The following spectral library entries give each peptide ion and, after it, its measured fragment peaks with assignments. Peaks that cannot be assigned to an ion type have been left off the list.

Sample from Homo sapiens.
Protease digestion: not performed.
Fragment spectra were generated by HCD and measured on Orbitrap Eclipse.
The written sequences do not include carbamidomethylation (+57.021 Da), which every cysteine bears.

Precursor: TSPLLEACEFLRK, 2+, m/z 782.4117
120.080 76 immonium F
129.101 46 y1-H2O
161.090 95 a2
183.148 347 internal PL-CO
189.085 66 b2
211.143 345 internal PL
243.133 47 internal LE
268.129 153 b3-H2O
303.214 58 y2
324.227 100 internal PLL
371.227 65 a4
399.225 93 b4
416.294 38 y3
453.268 87 internal PLLE
494.297 45 b5-H2O
512.304 65 b5
524.310 37 internal PLLEA
563.365 92 y4
583.305 88 y9++
639.851 49 y10++
679.364 40 y11-H2O++
688.373 999 y11++
692.399 67 y5
731.893 95 y12++
773.395 45 precursor-H2O++
773.907 47 precursor-NH3++
852.436 234 y6
923.475 469 y7
1034.521 61 y8-H2O
1035.495 57 y8-NH3
1052.516 746 y8
1165.597 563 y9
1278.688 149 y10
1375.737 151 y11
Estimated probability: 99%

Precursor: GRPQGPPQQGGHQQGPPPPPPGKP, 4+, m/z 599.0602
195.111 84 internal PP
214.128 92 b2
226.117 104 internal PQ
283.174 185 y3-H2O
288.647 87 b6-NH3++
380.225 302 y4-H2O
398.240 73 y4
473.738 75 b9++
495.287 378 y5
496.265 333 b5
504.242 214 b15+++
504.577 234 b15+++ isotope
536.594 99 b16+++
590.300 66 b12-H2O++
590.787 72 b12-NH3++
592.334 494 y6
593.322 227 b6
663.321 157 b13++
689.389 302 y7
727.360 68 b14++
747.346 161 b15-NH3++
755.860 999 b15++
779.900 145 y16-NH3++
780.408 211 y16-NH3++ isotope
786.440 133 y8
818.431 85 b8
901.429 94 b18++
Estimated probability: 99%